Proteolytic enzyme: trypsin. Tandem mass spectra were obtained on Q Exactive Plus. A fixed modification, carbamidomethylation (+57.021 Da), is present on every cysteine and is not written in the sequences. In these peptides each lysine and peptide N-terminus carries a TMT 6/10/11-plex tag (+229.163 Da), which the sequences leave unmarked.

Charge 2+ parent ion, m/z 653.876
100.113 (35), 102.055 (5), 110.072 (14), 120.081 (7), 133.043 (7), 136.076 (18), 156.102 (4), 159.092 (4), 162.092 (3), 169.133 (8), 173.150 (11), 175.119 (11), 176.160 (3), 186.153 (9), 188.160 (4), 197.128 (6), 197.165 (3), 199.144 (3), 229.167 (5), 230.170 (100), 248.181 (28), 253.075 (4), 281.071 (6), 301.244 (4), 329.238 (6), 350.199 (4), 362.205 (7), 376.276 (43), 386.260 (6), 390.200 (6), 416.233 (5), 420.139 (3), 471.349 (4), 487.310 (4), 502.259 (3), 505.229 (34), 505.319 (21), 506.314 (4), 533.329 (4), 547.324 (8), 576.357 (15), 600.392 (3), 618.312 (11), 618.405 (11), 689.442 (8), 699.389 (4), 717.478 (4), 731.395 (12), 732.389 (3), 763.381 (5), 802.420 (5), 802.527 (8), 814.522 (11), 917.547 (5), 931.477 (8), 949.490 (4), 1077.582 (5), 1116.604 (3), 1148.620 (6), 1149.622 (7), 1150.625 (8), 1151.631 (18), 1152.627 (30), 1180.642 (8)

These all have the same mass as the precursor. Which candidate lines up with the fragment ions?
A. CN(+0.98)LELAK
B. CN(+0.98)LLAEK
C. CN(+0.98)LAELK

Best fit: B
Matched b and y ions by option: 8 for A, 11 for B and 9 for C.

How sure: firm
Interpreted peaks:
imm E 102.055
imm C(cam) 133.043
cleaved tag 230.170
a1 362.205
y1 376.276
b1 390.200
y2-H2O 487.310
b2 505.229
y2 505.319
y3 576.357
b3 618.312
y4 689.442
b4 731.395
y5 802.527
y6 917.547
b6 931.477